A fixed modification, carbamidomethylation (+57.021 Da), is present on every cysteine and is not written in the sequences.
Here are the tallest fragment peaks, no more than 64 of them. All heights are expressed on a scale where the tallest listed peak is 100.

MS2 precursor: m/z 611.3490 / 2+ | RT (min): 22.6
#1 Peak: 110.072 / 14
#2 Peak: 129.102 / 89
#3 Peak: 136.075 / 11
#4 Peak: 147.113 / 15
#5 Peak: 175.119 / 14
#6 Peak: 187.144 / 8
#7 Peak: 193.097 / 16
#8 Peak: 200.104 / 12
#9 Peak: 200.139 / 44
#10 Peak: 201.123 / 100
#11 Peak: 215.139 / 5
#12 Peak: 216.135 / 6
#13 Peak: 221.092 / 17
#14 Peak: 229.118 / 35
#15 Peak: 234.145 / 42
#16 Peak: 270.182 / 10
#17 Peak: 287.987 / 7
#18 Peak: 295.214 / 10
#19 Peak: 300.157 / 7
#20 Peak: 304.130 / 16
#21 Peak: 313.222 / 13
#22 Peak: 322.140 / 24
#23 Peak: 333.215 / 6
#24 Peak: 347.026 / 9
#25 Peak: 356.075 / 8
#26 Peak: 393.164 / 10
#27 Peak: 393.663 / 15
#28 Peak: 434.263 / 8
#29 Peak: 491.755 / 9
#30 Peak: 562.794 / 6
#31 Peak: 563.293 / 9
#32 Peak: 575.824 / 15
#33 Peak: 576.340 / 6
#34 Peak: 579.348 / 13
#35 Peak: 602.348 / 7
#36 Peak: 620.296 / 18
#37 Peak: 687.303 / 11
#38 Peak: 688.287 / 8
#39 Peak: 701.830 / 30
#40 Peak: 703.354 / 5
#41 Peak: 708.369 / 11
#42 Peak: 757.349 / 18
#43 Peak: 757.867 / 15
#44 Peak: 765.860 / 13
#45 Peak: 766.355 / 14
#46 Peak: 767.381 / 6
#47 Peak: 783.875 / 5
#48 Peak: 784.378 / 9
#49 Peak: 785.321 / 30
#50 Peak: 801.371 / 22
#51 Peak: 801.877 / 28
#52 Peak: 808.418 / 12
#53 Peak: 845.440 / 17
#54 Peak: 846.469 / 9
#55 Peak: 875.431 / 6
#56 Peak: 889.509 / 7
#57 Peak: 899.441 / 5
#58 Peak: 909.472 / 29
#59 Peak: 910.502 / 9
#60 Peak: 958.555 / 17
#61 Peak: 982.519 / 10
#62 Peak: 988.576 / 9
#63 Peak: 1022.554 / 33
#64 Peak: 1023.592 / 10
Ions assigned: 129.102 (y1-H2O), 147.113 (y1), 200.139 (b2), 216.135 (y2-H2O), 234.145 (y2), 295.214 (b3-H2O), 313.222 (b3), 333.215 (y3), 434.263 (y4), 575.824 (y10 2+), 579.348 (parent-CH4SO 2+), 602.348 (parent-H2O 2+), 808.418 (y7), 909.472 (y8), 958.555 (y9-CH4SO), 1022.554 (y9)
Call: AKLTM(ox)LNTVSK
Posterior probability: 0.99
PTMs: oxidation on M5 | Formula: C52H96N14O17S | Calculated mass: 1220.6799 Da | Mass error: +2.9 ppm | From protein: Endophilin-A2 (SH3GL1, Q99961) | Location: 66-76 | Taxon: Homo sapiens | Precursor neutral mass: 1220.683 Da

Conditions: The sample was prepared from Homo sapiens. The protease here was trypsin. Precursor fragmentation: HCD.